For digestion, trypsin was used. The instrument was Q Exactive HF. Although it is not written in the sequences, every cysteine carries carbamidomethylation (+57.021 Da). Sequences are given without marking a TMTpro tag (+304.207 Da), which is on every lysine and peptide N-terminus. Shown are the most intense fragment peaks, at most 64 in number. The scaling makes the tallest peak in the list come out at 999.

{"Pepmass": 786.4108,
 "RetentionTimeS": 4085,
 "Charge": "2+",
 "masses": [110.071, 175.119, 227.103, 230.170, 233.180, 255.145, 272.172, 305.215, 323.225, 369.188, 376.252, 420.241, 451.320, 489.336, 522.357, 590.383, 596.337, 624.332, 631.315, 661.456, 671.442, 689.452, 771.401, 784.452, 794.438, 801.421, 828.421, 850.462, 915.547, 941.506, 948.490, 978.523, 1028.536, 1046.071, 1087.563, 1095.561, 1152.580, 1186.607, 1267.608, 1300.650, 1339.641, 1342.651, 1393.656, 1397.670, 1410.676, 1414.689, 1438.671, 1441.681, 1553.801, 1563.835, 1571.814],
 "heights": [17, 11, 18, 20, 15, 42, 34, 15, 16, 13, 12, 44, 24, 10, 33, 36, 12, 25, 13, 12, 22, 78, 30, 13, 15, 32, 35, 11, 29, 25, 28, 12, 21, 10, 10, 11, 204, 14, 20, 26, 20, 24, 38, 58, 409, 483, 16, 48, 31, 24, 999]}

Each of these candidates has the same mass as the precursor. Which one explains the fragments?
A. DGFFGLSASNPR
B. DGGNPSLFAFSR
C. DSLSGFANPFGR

Answer: A

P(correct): 0.99
Ions assigned: 1571.814 is parent | 1152.580 is y(11) | 420.241 is b(1) | 255.145 is y(2)-NH3 | 828.421 is b(5) | 272.172 is y(2) | 801.421 is y(8) | 771.401 is b(4) | 948.490 is y(9) | 1300.650 is b(10) | 624.332 is b(3) | 941.506 is b(6) | 1028.536 is b(7) | 305.215 is intact tag | 1186.607 is b(9) | 369.188 is y(3)-NH3 | 631.315 is y(6) | 596.337 is a(3) | 1095.561 is y(10) | 175.119 is y(1)